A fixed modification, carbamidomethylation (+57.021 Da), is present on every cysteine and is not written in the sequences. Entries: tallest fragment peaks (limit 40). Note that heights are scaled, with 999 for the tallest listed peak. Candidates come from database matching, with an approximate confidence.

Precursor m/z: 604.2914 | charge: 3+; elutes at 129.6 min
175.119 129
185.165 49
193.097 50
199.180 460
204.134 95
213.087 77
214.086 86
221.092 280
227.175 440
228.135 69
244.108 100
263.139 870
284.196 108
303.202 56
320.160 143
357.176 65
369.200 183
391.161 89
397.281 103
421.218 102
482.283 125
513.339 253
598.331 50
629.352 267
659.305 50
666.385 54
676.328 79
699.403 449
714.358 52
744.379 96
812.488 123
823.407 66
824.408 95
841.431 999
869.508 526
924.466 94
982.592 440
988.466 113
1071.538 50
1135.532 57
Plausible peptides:
1. YGVLNEFM[Oxidation]PDFLGHR (99%)
Matched intensity: 40% | Backbone bonds with an ion: 11 of 14 | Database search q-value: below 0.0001 | Species: Aquifex aeolicus | Observed mass: 1809.852 Da | Stretches of unproven order: L4-E6, G13-H14
Fragment matches: 175.119 y1+ | 369.200 y3+ | 482.283 y4+ | 629.352 y5+ | 744.379 y6+ | 841.431 y7+ | 421.218 y7++ | 988.466 y8+ | 1135.532 y9+ | 824.408 y14++ | 221.092 b2+ | 320.160 b3+ | 676.328 b6+ | 924.466 y8-CH4SO+ | 1071.538 y9-CH4SO+ | 659.305 b6-NH3+ | 193.097 a2+ | 357.176 int. LNE | 391.161 int. NEF
Probably mixed in: LLLGIGEPLVGK, charge 2, m/z 604.88; its peaks: 204.134 y2+ | 227.175 b2+ | 303.202 y3+ | 397.281 b4+ | 513.339 y5+ | 699.403 y7+ | 812.488 y8+ | 869.508 y9+ | 982.592 y10+

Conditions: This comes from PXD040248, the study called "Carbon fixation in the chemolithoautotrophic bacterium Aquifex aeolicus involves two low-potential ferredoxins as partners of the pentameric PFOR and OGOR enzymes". The specimen is from Aquifex aeolicus. Sample conditions: strain: VF5; material: cells; medium: SME mineral medium with thiosulfate under H2/CO2; time: late exponential phase; extract: total protein extract (5% SDS), S-Trap digestion. Proteins were cut into peptides with trypsin. Which instrument and fragmentation? Q Exactive and HCD.